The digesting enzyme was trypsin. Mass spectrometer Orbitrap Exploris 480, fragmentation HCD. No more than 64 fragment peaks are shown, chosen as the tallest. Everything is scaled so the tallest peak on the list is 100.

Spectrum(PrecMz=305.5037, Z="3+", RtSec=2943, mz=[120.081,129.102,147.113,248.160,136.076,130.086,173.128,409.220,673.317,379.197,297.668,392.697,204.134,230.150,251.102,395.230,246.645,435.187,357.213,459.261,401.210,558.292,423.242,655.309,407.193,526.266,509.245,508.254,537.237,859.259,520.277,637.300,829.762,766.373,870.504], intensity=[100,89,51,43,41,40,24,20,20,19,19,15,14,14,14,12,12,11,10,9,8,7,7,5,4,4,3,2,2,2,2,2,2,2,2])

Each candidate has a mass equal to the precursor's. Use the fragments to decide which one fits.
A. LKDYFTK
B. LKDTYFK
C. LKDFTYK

LKDYFTK, option A. Matching the b and y ions to the spectrum gives 8 for A, 5 for B and 5 for C.

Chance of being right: 0.99
Annotated peaks:
* 120.081 = imm(F)
* 129.102 = y1-H2O
* 130.086 = y1-NH3
* 136.076 = imm(Y)
* 147.113 = y1
* 230.150 = y2-H2O
* 248.160 = y2
* 357.213 = b3
* 392.697 = y6-NH3^2+
* 395.230 = y3
* 401.210 = y6^2+
* 407.193 = internal KDY
* 520.277 = b4
* 558.292 = y4
* 655.309 = y5-H2O
* 673.317 = y5